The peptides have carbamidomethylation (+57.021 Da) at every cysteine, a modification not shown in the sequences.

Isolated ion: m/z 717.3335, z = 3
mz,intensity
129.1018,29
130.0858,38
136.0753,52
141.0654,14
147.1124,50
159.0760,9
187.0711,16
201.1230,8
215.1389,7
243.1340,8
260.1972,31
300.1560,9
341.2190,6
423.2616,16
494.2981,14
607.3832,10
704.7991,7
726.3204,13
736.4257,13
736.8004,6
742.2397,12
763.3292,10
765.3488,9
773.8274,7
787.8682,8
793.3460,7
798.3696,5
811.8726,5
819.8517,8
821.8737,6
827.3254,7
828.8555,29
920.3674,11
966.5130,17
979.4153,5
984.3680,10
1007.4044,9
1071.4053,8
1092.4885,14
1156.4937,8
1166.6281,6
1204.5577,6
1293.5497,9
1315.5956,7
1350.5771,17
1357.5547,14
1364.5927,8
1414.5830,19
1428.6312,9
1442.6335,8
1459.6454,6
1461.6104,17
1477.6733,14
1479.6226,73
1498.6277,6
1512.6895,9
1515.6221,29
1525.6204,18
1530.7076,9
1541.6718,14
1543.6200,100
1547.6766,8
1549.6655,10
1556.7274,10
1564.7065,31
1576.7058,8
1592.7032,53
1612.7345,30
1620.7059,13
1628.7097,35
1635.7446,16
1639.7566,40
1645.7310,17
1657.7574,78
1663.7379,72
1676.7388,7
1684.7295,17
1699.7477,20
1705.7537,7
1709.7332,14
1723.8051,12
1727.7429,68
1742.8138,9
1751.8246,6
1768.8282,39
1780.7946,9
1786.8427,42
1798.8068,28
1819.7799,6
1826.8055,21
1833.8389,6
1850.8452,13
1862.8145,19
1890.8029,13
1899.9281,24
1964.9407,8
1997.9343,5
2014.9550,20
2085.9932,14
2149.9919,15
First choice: ADLEM(ox)QIESLTEELAYLK with a calcium ion in place of two protons (+37.947 Da); the site is not settled
Probability correct: 90%
Not ruled out: nothing close
Marked peaks: b13 1543.6200, b13-CH4SO 1479.6226, b15-CH4SO 1663.7379, b15 1727.7429, b14-CH4SO 1592.7032, imm(Y) 136.0753, y1 147.1124, y15-CH4SO 1786.8427, y1-NH3 130.0858, y2 260.1972, y1-H2O 129.1018, a13 1515.6221, y16-CH4SO 1899.9281, b16-CH4SO 1826.8055, y17-CH4SO 2014.9550, a15 1699.7477, b12 1414.5830, a16 1862.8145, b13-H2O 1525.6204, y8 966.5130, b12-CH4SO 1350.5771, y3 423.2616, b2 187.0711, precursor 2149.9919, b15-H2O 1709.7332, y4 494.2981, y15 1850.8452, b16 1890.8029, y6 736.4257, b8-CH4SO 920.3674, b8 984.3680, y5 607.3832, b3 300.1560, b9-CH4SO 1007.4044, a2 159.0760, b9 1071.4053, y10 1166.6281

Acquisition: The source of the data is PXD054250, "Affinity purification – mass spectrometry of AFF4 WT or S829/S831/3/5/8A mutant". The biological source of the sample is Homo sapiens. Experimental condition: strain: HEK293T; material: cells; treatment: insulin; dose: 100 nM; time: 30 min; extract: anti-FLAG immunoprecipitation. Cleavage enzyme: trypsin. Instrument for these spectra: Orbitrap Fusion Lumos. The software merged each recognised isotope cluster into one peak at charge 1.